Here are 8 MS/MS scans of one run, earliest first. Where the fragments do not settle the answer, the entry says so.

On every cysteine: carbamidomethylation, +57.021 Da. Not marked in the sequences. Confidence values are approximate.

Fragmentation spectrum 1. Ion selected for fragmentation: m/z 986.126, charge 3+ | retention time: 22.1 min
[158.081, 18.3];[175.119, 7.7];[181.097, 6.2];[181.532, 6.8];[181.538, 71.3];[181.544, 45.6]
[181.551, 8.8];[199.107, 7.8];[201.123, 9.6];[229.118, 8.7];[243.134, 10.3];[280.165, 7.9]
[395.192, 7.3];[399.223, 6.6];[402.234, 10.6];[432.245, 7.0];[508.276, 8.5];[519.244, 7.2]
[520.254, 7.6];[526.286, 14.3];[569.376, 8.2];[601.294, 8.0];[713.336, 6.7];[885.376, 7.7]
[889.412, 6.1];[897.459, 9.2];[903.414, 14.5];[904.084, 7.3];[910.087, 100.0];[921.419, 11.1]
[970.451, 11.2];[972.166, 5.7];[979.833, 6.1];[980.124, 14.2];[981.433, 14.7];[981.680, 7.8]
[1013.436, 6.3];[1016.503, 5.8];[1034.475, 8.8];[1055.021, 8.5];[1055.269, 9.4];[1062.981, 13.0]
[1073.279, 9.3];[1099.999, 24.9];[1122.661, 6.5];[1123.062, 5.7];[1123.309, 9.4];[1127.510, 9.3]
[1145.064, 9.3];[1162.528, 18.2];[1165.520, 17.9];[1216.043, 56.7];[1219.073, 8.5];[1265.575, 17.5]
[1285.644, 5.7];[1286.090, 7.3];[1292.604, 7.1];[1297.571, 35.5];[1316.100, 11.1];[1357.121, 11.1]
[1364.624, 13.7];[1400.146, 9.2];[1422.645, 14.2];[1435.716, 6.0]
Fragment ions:
mz,ion
395.192,y8++
1062.981,y19++
1162.528,y21++ +AQ
1219.073,y22++ +L
1357.121,y24++ +EF
243.134,b2 +IE
519.244,b4 +EF
980.124,precursor-NH3+++
Possible identities:
1. IEEFLAQFQSLDETKEEEDASGSQPK picked at isotope +1: 60%

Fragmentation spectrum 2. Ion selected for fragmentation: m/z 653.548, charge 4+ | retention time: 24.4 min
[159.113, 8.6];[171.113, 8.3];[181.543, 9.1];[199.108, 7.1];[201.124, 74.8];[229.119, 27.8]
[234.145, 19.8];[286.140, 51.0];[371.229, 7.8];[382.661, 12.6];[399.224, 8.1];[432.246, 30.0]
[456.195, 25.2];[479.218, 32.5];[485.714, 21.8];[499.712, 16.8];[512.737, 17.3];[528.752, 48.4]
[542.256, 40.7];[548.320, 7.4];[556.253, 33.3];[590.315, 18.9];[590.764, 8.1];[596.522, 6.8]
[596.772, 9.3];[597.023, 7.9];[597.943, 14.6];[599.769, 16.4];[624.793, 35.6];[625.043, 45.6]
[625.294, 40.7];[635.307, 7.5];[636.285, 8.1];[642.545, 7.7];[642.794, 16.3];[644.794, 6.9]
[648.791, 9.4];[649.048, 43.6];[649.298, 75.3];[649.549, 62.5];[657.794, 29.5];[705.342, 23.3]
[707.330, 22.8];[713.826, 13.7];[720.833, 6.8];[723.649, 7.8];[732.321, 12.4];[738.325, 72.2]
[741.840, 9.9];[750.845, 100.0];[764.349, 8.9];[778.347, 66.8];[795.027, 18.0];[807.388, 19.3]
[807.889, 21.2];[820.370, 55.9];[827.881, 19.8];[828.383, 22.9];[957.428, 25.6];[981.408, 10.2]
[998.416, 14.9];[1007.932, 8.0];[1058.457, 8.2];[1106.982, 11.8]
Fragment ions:
mz,ion
234.145,y2 +SK
432.246,y4 +PT
590.315,y6 +GT
705.342,y7 +D
820.370,y8 +D
957.428,y9 +H
479.218,y9++
528.752,y10++ +V
657.794,y12++ +EE
707.330,y13++ +V
750.845,y14++ +S
807.388,y15++ +I
1007.932,y18++ +E(+37.95)AY
1058.457,y19++ +T
1106.982,y20++ +P
738.325,y20+++
795.027,y22+++ +GL
596.522,y22++++
624.793,y23++++ +L
229.119,b2 +DL
286.140,b3 +G
399.224,b4 +L
998.416,b9
648.791,y12-H2O++
741.840,y14-H2O++
201.124,a2
371.229,a4
649.048,precursor-H2O++++
649.298,precursor-NH3++++
171.113,internal LG
199.108,internal PT
596.772,y22++++ iso1
597.023,y22++++ iso2
625.043,y23++++ iso1
625.294,y23++++ iso2
649.549,precursor-NH3++++ iso1
807.889,y15++ iso1
Possible identities:
1. DLGLPTEAYISVEEVHDDGTPTSK with a calcium ion in place of two protons (+37.947 Da) (unlocalised): 90%

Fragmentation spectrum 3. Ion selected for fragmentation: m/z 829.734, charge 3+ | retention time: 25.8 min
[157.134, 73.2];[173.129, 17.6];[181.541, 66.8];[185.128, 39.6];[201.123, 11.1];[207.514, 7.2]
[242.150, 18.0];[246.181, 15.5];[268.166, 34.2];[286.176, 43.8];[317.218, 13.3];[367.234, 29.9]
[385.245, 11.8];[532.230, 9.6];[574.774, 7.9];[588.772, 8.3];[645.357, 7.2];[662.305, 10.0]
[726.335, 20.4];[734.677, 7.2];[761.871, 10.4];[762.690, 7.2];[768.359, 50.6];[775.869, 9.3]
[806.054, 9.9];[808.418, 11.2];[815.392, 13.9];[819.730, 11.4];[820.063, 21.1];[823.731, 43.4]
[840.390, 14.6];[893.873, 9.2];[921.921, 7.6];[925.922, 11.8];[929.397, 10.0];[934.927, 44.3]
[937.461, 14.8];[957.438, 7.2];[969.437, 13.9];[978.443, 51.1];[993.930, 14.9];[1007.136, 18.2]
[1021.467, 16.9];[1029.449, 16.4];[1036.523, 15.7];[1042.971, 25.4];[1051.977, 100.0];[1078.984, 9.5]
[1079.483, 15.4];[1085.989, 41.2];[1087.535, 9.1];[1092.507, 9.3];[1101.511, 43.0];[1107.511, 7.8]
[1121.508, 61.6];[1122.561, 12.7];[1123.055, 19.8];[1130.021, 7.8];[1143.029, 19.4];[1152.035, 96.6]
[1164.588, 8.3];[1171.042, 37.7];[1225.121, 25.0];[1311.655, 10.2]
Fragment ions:
mz,ion
246.181,y2 +VK
317.218,y3 +A
645.357,y6 +AQE
808.418,y7 +Y
937.461,y8 +E
1036.523,y9 +V
1164.588,y10 +Q
1311.655,y11 +F
934.927,y16++
978.443,y17++ +S
1051.977,y18++ +F
1101.511,y19++ +V
734.677,y19+++
1152.035,y20++ +T
768.359,y20+++
806.054,y21+++ +I
185.128,b2 +AI
286.176,b3 +T
385.245,b4 +V
532.230,b10++
588.772,b11++ +L
662.305,b12++ +F
726.335,b13++ +Q
775.869,b14++ +V
840.390,b15++ +E
921.921,b16++ +Y
957.438,b17++ +A
1021.467,b18++ +Q
1085.989,b19++ +E
1121.508,b20++ +A
1171.042,b21++ +V
925.922,y16-H2O++
969.437,y17-H2O++
1042.971,y18-H2O++
1092.507,y19-H2O++
1143.029,y20-H2O++
268.166,b3-H2O
367.234,b4-H2O
157.134,a2
823.731,precursor-H2O+++
173.129,internal TV-CO
201.123,internal TV
Possible identities:
1. AITVFSPDGHLFQVEYAQEAVK plus a calcium ion in place of two protons (+37.947 Da), site not determined: 90%

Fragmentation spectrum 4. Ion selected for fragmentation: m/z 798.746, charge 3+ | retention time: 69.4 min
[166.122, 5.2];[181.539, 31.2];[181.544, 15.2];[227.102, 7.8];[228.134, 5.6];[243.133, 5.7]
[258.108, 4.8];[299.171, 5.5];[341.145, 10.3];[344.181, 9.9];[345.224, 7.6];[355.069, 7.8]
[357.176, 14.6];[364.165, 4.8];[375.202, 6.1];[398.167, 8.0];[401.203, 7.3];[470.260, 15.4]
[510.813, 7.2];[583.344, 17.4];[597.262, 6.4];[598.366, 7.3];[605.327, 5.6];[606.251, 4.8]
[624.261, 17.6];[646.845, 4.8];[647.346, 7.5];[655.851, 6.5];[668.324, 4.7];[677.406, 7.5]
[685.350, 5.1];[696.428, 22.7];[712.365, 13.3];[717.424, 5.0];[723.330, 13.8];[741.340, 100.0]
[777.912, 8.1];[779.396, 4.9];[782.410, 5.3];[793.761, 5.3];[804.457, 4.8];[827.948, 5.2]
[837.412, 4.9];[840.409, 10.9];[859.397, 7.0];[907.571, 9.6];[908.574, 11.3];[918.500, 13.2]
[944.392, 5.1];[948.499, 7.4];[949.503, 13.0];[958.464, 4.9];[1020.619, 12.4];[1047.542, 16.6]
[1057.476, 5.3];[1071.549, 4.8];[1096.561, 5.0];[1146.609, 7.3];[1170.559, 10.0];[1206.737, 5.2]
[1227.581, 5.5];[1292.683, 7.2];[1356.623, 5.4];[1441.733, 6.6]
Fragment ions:
mz,ion
344.181,y3 +PEV
401.203,y4 +G
741.340,y8
840.409,y9 +V
357.176,b3 +LDQ
470.260,b4 +I
583.344,b5 +L
696.428,b6 +L
1096.561,b10
1441.733,b13 +ITM
723.330,y8-H2O
1292.683,b12-H2O
341.145,internal PGGE
398.167,internal PGGEG
Possible identities:
1. LDQILLN(+0.98)GNNITMLVPGGEGPEV: 60%
2. LDQILLNGN(+0.98)NITMLVPGGEGPEV: 15%
3. LDQILLNGNN(+0.98)ITMLVPGGEGPEV: 15%
The fragments leave the site open.

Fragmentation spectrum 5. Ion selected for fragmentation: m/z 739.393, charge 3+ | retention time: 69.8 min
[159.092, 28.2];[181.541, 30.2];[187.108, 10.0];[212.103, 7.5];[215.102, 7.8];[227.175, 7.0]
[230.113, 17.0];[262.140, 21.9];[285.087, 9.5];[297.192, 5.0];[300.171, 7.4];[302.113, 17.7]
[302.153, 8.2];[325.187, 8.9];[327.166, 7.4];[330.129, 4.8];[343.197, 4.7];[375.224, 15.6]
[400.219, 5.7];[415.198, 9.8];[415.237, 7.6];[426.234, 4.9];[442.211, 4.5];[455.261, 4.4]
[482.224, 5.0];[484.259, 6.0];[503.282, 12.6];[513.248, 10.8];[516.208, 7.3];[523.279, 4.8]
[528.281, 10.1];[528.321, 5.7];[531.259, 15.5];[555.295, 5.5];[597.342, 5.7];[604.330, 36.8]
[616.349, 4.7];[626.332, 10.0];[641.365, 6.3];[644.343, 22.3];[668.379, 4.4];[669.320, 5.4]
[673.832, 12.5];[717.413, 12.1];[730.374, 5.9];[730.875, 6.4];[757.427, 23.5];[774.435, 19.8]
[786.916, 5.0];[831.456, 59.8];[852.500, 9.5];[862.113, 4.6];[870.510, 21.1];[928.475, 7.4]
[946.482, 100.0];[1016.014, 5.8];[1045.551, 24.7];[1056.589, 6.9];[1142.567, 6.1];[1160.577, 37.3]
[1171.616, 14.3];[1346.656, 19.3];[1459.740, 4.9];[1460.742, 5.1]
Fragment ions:
mz,ion
262.140,y2 +DK
375.224,y3 +I
503.282,y4 +Q
604.330,y5 +T
717.413,y6 +L
774.435,y7 +G
831.456,y8 +G
946.482,y9 +D
1045.551,y10 +V
523.279,y10++
1160.577,y11 +D
1346.656,y12 +W
673.832,y12++
1459.740,y13 +L
730.374,y13++
786.916,y14++ +L
230.113,b3 +AAS
343.197,b4 +L
400.219,b5 +G
531.259,b6 +M
644.343,b7 +I
757.427,b8 +L
870.510,b9 +L
1056.589,b10 +W
1171.616,b11 +D
928.475,y9-H2O
1142.567,y11-H2O
212.103,b3-H2O
325.187,b4-H2O
513.248,b6-H2O
626.332,b7-H2O
852.500,b9-H2O
616.349,a7
187.108,internal DV-CO
215.102,internal DV
227.175,internal IL
300.171,internal LW
302.113,internal WD
302.153,internal LGM
330.129,internal DVD
415.198,internal LWD
415.237,internal LGMI
516.208,internal WDVD
528.281,internal LLWD
159.092,imm(W)
730.875,y13++ iso1
1460.742,y13 iso1
Possible identities:
1. AASLGMILLWDVDGGLTQIDK: 99%
Modified residues: none
Formula: C99H162N24O31S
Theoretical neutral mass: 2215.1559 Da
Backbone bonds with an ion: 17 of 20
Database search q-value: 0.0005
Termini: one end was not made by the enzyme

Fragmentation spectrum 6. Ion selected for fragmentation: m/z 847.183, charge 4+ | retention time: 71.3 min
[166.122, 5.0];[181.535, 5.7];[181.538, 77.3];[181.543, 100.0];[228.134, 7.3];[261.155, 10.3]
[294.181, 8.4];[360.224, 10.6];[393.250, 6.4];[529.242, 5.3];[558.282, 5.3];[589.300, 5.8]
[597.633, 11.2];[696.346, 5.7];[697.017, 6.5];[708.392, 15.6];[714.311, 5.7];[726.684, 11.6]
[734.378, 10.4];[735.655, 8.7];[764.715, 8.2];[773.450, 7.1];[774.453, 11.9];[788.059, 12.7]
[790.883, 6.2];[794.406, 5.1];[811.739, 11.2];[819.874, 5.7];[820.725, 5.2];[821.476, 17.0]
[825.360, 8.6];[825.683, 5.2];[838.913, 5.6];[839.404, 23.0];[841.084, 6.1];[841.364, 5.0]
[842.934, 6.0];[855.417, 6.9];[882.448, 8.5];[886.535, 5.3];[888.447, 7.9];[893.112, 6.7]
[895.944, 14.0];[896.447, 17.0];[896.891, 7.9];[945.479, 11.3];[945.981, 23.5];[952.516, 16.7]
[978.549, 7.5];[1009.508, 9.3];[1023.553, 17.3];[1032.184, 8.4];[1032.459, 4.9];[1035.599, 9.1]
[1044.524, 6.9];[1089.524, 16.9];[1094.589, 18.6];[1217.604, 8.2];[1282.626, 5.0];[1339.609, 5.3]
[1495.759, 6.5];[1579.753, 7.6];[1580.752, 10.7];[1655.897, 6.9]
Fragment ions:
mz,ion
294.181,y2 +FK
393.250,y3 +V
708.392,y6 +DTV
821.476,y7 +L
952.516,y8 +M
1023.553,y9 +A
1094.589,y10 +A
1495.759,y13 +QCL
558.282,b9++
839.404,b14++
895.944,b15++ +I
597.633,b15+++
945.479,b16++ +V
1009.508,b17++ +Q
1089.524,b18++ +C
726.684,b18+++
788.059,b20+++ +LA
811.739,b21+++ +A
1282.626,b22++ +M
855.417,b22+++
893.112,b23+++ +L
896.447,b15++ iso1
945.981,b16++ iso1
Possible identities:
1. RHLEEHVDVLM(+15.99)TSNIVQCLAAMLDTVVFK picked at isotope +1: 90%
Modified residues: oxidation on M11
Formula: C147H242N40O45S3
Theoretical neutral mass: 3383.7040 Da
Backbone bonds with an ion: 13 of 28
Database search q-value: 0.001

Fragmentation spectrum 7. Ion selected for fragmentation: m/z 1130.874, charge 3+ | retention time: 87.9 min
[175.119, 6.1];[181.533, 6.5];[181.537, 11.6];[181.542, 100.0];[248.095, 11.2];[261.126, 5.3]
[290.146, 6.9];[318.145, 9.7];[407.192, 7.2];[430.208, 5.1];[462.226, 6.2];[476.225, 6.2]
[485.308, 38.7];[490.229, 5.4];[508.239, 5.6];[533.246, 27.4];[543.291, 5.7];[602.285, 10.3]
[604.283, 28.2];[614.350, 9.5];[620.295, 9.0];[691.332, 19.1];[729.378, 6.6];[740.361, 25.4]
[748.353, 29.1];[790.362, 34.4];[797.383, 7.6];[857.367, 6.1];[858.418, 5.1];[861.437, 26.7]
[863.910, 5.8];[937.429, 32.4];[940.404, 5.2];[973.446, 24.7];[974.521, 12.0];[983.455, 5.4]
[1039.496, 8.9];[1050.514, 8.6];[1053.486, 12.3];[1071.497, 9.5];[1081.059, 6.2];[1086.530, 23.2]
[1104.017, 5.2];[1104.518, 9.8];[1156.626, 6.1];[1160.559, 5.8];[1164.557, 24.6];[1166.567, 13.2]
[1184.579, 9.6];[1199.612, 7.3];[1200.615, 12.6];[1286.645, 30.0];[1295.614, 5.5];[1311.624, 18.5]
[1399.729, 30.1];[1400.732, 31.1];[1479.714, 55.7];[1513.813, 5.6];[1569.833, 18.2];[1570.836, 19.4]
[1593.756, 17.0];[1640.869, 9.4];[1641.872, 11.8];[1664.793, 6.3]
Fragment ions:
mz,ion
175.119,y1 +R
290.146,y2 +D
476.225,y3 +W
533.246,y4 +G
604.283,y5 +A
790.362,y6 +W
937.429,y7 +F
1050.514,y8 +L
1164.557,y9 +N
1311.624,y10 +F
1479.714,y12 +PA
740.361,y12++
1593.756,y13 +N
797.383,y13++
1664.793,y14 +A
1039.496,y18++
1104.017,y19++ +E
1160.559,y20++ +L
407.192,b4
508.239,b5 +T
857.367,b8 +SDF
1071.497,b10 +TL
1184.579,b11 +L
318.145,b3-H2O
490.229,b5-H2O
940.404,b9-H2O
1053.486,b10-H2O
1166.567,b11-H2O
1295.614,b12-H2O
430.208,internal NPAF
543.291,internal PAFNL
1104.518,y19++ iso1
Possible identities:
1. ATYATSDFTLLELN(+0.98)NAANPAFNLFWAGWDR: 60%
2. ATYATSDFTLLELNN(+0.98)AANPAFNLFWAGWDR: 35%
The fragments leave the site open.

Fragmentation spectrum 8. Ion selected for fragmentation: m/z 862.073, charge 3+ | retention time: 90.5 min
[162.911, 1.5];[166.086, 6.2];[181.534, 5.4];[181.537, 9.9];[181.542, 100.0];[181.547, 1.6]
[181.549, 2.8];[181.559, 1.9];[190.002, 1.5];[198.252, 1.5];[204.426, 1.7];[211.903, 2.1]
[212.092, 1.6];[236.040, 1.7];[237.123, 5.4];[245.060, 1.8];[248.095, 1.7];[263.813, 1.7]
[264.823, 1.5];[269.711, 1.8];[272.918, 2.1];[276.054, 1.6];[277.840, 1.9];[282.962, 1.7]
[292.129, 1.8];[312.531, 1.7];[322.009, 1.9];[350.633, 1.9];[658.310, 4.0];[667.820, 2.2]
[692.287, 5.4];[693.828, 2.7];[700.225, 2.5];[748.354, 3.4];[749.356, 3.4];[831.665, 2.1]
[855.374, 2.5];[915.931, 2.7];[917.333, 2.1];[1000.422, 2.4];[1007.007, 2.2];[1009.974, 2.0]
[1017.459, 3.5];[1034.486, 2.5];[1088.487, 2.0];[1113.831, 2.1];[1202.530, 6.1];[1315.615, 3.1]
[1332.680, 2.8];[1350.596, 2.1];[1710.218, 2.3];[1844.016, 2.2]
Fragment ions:
mz,ion
166.086,y1 +F
237.123,y2 +A
692.287,b6
1017.459,b9 +PDI
1088.487,b10 +A
1202.530,b11 +N
1315.615,b12 +I
1000.422,b9-NH3
Possible identities:
1. LDNYDAPDIANIAISNELFEEAF: 90%
Modified residues: none
Formula: C116H170N26O41
Theoretical neutral mass: 2583.2017 Da
Backbone bonds with an ion: 7 of 22
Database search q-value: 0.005
Termini: one end was not made by the enzyme

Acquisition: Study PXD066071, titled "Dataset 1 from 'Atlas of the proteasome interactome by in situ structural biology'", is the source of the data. Organism(s): Homo sapiens. Sample details: treatment: in situ SDA crosslinking with UV; fraction: SEC fraction 5. The protease used was trypsin. Spectra from Orbitrap Eclipse.